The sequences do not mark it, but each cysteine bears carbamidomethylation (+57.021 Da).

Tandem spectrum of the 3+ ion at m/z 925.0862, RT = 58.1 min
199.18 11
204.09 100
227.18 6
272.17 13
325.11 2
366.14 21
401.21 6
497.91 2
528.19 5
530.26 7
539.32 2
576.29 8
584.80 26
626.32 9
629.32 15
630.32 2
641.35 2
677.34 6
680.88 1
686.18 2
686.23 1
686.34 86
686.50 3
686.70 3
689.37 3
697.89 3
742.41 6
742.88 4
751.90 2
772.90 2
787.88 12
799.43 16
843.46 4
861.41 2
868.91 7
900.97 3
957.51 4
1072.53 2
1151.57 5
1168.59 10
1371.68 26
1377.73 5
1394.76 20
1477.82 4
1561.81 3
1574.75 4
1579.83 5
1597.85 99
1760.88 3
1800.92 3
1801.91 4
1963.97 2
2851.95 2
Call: LLPN[Glycan:HexNAc2Hex6]NTIVEEPR (prob. 90%)
Molecular formula: C113H189N19O60
Precursor error: +1.6 ppm
Share of listed intensity explained: 65%
From protein: Vitellogenin (RvY_01073-1, A0A1D1UL42)
Protein positions: 1745-1756
Species: Ramazzottius varieornatus
Neutral mass: 2772.237 Da
Order not fixed by the main ion series: P3-N4, P11-R12
Annotated peaks: 199.18 is a(2); 204.09 is HexNAc; 227.18 is b(2); 272.17 is y(2); 366.14 is HexHexNAc; 401.21 is y(3); 528.19 is Hex2HexNAc; 530.26 is y(4); 576.29 is y(10)-NH3++; 584.80 is y(10)++; 629.32 is y(5); 641.35 is y(11)++; 697.89 is Y0++; 742.41 is y(6); 799.43 is Y1++; 843.46 is y(7); 900.97 is Y2++; 957.51 is y(8); 1151.57 is y(10)-NH3; 1168.59 is y(10); 1394.76 is Y0; 1597.85 is Y1; 1800.92 is Y2

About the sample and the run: Organisms in this study: Ramazzottius varieornatus and Hypsibius exemplaris. Storage cells from 100 starved adults per replicate isolated in HBSS, filtered (35 µm), processed with iST kit (lysis, trypsin digestion); nanoLC C18 120 min gradient, Orbitrap Exploris 480 with FAIMS (CV -45/-60), DDA HCD. Recorded for this sample: material: storage cells; treatment: starved 48 h. Digestion: trypsin. MS/MS on Orbitrap Exploris 480, fragmentation by HCD.